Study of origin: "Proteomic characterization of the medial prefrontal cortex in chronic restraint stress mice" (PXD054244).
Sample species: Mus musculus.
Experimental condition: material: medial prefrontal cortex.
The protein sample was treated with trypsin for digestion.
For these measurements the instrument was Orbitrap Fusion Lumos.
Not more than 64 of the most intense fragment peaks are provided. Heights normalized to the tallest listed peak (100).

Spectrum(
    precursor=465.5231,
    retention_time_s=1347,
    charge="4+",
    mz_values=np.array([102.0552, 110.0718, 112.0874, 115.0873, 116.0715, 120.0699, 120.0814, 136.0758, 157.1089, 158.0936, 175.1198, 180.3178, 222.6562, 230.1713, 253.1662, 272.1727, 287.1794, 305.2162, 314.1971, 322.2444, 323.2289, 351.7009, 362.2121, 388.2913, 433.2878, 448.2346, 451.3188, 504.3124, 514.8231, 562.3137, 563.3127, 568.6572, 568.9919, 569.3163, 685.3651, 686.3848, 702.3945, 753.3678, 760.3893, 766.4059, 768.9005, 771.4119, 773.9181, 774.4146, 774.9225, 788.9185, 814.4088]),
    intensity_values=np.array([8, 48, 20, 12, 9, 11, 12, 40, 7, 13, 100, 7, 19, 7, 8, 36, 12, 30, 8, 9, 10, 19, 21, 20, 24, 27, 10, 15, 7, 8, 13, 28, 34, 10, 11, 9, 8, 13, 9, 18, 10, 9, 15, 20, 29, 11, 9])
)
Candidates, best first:
  [+304.2071]-QK[+304.2071]YEEEIRR | almost certain
Modified residues: a TMTpro tag on the N-terminus and a TMTpro tag on K2
Elemental formula: C69[13C]14H137N19[15N]4O24
Precursor error: +4.0 ppm
Intensity explained: 41%
Bond coverage: 6 of 8
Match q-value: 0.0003
Protein's organism: Mus musculus
Measured neutral mass: 1858.063 Da
Annotated peaks: y1 = 175.1198; Imm-Y = 136.0758; tag ion = 305.2162; b2 2+ = 433.2878; Imm-R-NH3 = 112.0874; y3 2+ = 222.6562; y5 2+ = 351.7009; y1-NH3 = 158.0936; y4 2+ = 287.1794; y5-NH3 = 685.3651; y6-NH3 = 814.4088; b8 3+ = 562.3137; y2-NH3 = 314.1971; y5 = 702.3945; Imm-E = 102.0552; b3 2+ = 514.8231; y1-H2O = 157.1089